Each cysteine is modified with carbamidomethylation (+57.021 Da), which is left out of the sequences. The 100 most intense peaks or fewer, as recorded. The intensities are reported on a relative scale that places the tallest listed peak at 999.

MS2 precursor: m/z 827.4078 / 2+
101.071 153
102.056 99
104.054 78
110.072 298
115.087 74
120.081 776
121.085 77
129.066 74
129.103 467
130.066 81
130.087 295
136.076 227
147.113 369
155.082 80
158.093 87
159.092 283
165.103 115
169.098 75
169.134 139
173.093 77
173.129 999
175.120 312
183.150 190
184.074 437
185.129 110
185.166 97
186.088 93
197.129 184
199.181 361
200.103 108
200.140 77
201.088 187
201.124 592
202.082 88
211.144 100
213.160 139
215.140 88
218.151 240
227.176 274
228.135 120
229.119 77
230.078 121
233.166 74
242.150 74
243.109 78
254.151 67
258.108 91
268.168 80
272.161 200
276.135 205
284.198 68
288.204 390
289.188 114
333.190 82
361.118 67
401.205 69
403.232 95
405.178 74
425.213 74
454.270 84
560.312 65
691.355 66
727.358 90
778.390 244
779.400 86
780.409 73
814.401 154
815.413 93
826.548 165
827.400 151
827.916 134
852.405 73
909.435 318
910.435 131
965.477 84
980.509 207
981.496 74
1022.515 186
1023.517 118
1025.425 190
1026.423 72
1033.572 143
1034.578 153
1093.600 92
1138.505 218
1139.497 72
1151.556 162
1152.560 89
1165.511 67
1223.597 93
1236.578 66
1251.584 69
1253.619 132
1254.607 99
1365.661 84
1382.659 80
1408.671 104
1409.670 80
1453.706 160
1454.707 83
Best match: SIAECLAEELINAAK + a sodium ion in place of a proton (+21.982 Da) (site open) (prob. 90%)
Species: Neurospora crassa; Precursor neutral mass: 1652.801 Da
Peak identities: a2 173.129 | b2 201.124 | y1-H2O 129.103 | y1 147.113 | y1-NH3 130.087 | y2 218.151 | b10 1138.505 | y9 980.509 | b3 272.161 | b9 1025.425 | y13 1453.706 | y11 1253.619 | y3 289.188 | immonium E 102.056 | y4 403.232 | a11 1223.597 | y10 1093.600 | y13++ 727.358 | y13 isotope 1454.707 | y12 1382.659 | y2-H2O 200.140 | b9 isotope 1026.423 | b4 401.205 | b11 1251.584 | b3-H2O 254.151 | int AEC 361.118

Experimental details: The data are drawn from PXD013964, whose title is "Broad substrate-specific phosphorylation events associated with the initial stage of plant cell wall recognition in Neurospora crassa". The sample is from Neurospora crassa. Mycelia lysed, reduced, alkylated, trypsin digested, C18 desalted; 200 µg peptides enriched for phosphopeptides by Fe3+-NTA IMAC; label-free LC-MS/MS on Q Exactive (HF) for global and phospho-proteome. Experimental condition: strain: FGSC 2489; genotype: wild type; medium: Vogel's salts, pre-grown on 2% sucrose; treatment: cellobiose; dose: 0.5%; time: 2 minute. Proteins were digested with trypsin.